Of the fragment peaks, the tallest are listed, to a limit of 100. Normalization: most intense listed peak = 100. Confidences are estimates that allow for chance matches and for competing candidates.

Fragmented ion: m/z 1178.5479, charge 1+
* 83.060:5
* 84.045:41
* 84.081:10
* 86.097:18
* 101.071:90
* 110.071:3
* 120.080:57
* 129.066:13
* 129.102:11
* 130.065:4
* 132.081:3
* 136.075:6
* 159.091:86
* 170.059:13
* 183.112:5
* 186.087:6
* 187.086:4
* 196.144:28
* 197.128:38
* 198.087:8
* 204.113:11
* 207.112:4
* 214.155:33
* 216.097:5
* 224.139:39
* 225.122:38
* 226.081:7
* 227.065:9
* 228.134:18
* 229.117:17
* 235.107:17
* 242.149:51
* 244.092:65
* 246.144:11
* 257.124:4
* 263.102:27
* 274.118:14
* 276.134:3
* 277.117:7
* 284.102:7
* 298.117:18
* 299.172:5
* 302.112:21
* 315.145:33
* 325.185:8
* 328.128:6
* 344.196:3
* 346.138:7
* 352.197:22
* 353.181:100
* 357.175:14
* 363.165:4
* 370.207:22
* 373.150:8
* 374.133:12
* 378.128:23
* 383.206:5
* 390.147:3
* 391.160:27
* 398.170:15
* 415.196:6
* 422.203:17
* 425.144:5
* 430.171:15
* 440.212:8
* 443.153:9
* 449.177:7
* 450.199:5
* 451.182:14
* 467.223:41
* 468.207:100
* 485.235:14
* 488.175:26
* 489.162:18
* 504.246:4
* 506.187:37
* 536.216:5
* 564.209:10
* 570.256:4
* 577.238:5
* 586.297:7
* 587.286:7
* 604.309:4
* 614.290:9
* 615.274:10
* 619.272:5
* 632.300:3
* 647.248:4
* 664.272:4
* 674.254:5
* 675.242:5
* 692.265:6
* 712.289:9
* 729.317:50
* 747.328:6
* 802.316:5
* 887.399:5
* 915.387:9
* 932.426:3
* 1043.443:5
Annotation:
- 246.144: y2+ +QV
- 242.149: b2+ +QL
- 370.207: b3+ +Q
- 485.235: b4+ +D
- 632.300: b5+ +F
- 747.328: b6+ +D
- 228.134: y2-H2O+
- 467.223: b4-H2O+
- 468.207: b4-NH3+
- 614.290: b5-H2O+
- 615.274: b5-NH3+
- 729.317: b6-H2O+
- 915.387: b7-H2O+
- 101.071: a1+
- 214.155: a2+
- 604.309: a5+
- 357.175: int(LQD)
- 378.128: int(DFD)
- 391.160: int(QDF)
- 430.171: int(DWQ)
- 449.177: int(FDW)
- 504.246: int(LQDF)
- 506.187: int(QDFD)
- 564.209: int(DFDW)
- 577.238: int(FDWQ)
- 84.045: immonium Q-NH3
- 86.097: immonium L/I
- 120.080: immonium F
- 159.091: immonium W
Candidate: QLQDFDWQV
Reliability: confident
Elemental formula: C54H75N13O17
Theoretical neutral mass: 1177.5404 Da
Explained intensity: 48%
Backbone bonds with an ion: 6 of 8

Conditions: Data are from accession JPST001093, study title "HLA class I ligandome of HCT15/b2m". This one is from Homo sapiens. The samples were not digested with a protease. Instrument: Q Exactive.